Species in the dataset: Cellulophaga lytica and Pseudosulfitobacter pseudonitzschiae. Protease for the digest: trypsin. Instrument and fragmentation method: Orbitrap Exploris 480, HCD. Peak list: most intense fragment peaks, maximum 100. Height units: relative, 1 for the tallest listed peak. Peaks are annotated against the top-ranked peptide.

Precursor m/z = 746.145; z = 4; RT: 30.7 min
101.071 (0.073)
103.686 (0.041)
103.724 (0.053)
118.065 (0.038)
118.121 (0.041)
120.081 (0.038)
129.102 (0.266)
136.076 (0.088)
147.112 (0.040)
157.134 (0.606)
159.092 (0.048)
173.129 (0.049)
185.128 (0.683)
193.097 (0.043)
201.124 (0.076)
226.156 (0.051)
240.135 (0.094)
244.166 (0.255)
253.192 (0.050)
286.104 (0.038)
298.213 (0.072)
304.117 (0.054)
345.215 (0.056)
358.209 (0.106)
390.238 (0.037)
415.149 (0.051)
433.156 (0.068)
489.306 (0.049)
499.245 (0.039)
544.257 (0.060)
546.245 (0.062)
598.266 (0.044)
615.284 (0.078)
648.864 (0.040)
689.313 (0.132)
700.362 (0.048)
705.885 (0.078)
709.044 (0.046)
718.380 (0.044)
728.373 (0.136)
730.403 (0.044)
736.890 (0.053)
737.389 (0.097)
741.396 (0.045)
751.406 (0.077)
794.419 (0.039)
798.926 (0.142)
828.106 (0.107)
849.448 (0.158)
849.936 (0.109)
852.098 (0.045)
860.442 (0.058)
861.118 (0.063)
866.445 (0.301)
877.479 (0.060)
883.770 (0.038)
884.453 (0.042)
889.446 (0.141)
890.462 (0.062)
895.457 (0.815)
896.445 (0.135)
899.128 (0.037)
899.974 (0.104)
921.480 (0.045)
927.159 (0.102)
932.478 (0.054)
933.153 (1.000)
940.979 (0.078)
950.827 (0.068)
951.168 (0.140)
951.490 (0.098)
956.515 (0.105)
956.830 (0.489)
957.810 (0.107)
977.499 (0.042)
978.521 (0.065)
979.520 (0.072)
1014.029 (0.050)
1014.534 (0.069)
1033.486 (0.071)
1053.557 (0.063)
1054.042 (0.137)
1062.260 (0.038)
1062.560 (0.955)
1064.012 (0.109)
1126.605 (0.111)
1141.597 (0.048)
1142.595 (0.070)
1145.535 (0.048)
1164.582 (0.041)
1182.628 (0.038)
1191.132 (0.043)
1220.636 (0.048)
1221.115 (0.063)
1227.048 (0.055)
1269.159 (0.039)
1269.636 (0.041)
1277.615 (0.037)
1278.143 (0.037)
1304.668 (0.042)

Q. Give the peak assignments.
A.
147.112  y1
244.166  y2
358.209  y3
390.238  y6^2
648.864  y10^2
705.885  y11^2
798.926  y12^2
849.448  y13^2
899.974  y14^2
956.515  y15^2
1014.029  y16^2
1062.560  y17^2
1126.605  y18^2
751.406  y18^3
1191.132  y19^2
794.419  y19^3
828.106  y20^3
866.445  y21^3
895.457  y22^3
933.153  y23^3
956.830  y24^3
185.128  b2
298.213  b3
129.102  y1-H2O
226.156  y2-H2O
1053.557  y17-H2O^2
1054.042  y17-NH3^2
157.134  a2
173.129  int. LS-CO
201.124  int. LS
286.104  int. SDT-H2O
304.117  int. SDT
433.156  int. SDTE
101.071  Imm-Q
120.081  Imm-F
159.092  Imm-W
1014.534  y16^2 M+1

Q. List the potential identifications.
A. LALSDTEKPDLTTWNQFLERHKNPK
Estimated confidence: high

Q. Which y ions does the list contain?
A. y1, y2, y3, y6, y10, y11, y12, y13, y14, y15, y16, y17, y18, y19, y20, y21, y22, y23 and y24.

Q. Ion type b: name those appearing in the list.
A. b2 and b3.

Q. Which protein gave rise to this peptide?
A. CTP synthase (pyrG, F0RH17, Cellulophaga lytica), residues 267 to 291.